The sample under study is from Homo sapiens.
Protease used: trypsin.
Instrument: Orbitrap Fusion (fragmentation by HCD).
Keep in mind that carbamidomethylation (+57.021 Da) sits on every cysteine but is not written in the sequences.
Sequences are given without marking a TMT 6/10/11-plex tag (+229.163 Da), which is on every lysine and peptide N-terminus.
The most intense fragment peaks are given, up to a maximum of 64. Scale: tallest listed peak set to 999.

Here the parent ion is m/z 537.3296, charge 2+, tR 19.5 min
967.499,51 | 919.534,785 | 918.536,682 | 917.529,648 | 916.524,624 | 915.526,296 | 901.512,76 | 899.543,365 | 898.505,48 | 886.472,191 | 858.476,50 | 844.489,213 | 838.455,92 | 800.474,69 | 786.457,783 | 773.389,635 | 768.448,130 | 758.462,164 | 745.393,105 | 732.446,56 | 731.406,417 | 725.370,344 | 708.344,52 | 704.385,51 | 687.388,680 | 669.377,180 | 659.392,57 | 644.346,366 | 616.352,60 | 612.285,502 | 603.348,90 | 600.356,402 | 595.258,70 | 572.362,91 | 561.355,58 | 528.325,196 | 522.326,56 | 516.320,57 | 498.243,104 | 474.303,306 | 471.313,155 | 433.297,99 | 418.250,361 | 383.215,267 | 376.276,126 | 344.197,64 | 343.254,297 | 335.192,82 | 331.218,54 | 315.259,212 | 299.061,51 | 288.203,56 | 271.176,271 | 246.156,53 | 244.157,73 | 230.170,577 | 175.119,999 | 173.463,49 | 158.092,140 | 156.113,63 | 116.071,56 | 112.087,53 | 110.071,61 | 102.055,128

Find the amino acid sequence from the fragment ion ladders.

With m/z 537.3296 and charge 2+, the precursor has a neutral mass of 1072.645 Da.

y fragments, read from the C-terminus, starting with one water and one proton (19.018):
y1 175.119: +156.101 = R
y2 288.203: +113.084 = L/I
y4 474.303: +186.100 = possibly S + V
y5 603.348: +129.045 = E
y6 731.406: +128.058 = Q
From the final y ion to the whole peptide (MH+): 342.25 = L/I with the terminal +229.16

b series | from N-terminus | start H+ (1.007):
b1 343.254: +342.247 = L/I with the terminal +229.16
b2 471.313: +128.059 = Q
b3 600.356: +129.043 = E
b4 687.388: +87.032 = S
b5 786.457: +99.069 = V
b6 899.543: +113.086 = L/I
From the end of the b ladder to the whole peptide (MH+, less water): 156.10 = R

IQESVLR matches; calculated mass 1072.644 Da. The ladders do not distinguish L from I.

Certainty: almost certain, 99%
Peak labels: 102.055 [immonium E], 112.087 [immonium R-NH3], 158.092 [y1-NH3], 175.119 [y1], 230.170 [cleaved tag], 271.176 [y2-NH3], 288.203 [y2], 315.259 [a1], 343.254 [b1], 471.313 [b2], 474.303 [y4], 528.325 [precursor-H2O++], 572.362 [a3], 600.356 [b3], 603.348 [y5], 659.392 [a4], 669.377 [b4-H2O], 687.388 [b4], 731.406 [y6], 758.462 [a5], 768.448 [b5-H2O], 786.457 [b5], 899.543 [b6]
Probable co-eluting peptide: TSPEELLNDHAR/3 at m/z 537.62, with 246.156 [y2], 383.215 [y3], 418.250 [b2], 498.243 [y4], 612.285 [y5], 644.346 [b4], 725.370 [y6], 773.389 [b5], 838.455 [y7], 886.472 [b6], 967.499 [y8]